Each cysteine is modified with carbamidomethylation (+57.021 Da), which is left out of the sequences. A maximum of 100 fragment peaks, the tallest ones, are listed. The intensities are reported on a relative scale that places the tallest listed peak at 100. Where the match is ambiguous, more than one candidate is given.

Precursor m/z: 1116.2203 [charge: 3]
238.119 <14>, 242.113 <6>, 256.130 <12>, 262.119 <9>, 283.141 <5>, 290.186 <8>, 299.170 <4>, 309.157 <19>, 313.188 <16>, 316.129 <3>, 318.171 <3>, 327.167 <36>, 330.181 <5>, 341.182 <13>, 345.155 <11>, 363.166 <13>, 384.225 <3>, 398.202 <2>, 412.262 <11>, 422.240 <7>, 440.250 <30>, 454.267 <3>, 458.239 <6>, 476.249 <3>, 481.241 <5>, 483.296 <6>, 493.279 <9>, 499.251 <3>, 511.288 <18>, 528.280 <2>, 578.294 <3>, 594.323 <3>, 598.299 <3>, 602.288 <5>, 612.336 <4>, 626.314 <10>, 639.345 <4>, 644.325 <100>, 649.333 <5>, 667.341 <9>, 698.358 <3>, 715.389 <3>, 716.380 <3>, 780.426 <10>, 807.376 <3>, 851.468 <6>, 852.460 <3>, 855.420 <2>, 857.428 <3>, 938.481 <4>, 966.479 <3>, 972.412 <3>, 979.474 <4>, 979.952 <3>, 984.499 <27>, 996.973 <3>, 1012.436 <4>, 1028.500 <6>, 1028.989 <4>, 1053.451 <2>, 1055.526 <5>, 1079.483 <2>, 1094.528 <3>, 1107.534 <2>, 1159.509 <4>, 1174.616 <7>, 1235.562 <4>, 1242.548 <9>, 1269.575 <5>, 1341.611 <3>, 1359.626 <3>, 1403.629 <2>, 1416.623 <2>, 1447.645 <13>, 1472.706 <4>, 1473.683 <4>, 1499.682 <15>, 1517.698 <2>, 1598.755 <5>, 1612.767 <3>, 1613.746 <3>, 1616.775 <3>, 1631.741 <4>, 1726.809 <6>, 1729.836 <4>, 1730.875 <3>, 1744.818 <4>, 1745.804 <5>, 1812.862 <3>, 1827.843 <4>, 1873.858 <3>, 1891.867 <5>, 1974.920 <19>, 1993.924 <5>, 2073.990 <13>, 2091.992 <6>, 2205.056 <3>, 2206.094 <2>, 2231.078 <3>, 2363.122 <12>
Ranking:
  FNTIGSISYDHPDPSIFTVLSAPSGVPGTAIAD (prob. 90%)
Modified residues: none
Molecular formula: C151H228N36O50
Intensity explained: 58%
Order not fixed by the main ion series: F1-N2, G5-H11, P12-D13, P14-S15, P23-V26, P27-A30, I31-D33
Fragment annotation: y7 (644.325), internal PGTA (327.167), internal PGTAI (440.250), y11 (984.499), b18-18 (1974.920), internal PGTAIA (511.288), internal SAP-18 (238.119), b3 (363.166), b13 (1447.645), internal PSGV (341.182), b19-18 (2073.990), internal SAP (256.130), b22 (2363.122), b3-18 (345.155), y7-18 (626.314), b2 (262.119), internal PSG (242.113), b19 (2091.992), b4-18 (458.239), b16-18 (1726.809), b6-18 (602.288), b17 (1891.867), y12 (1055.526), b15 (1631.741), b16 (1744.818), b11 (1235.562), b18(2+) (996.973), b4 (476.249), b15-18(2+) (807.376), y3 (318.171), b20 (2205.056), b17-18 (1873.858), b7-18 (715.389), y11-18 (966.479), b15-18 (1613.746), b20-17(2+) (1094.528)

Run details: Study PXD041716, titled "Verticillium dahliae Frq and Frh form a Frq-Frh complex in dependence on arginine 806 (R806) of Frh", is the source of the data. The material is from Verticillium dahliae JR2. Sample details: strain: JR2; material: mycelium; medium: simulated xylem medium; time: 2 days; extract: GFP pull-down eluate. Digestion: trypsin. Data acquired on Q Exactive HF. The peak lists were processed by MaxQuant, which moves fragments of known charge to their 1+ m/z.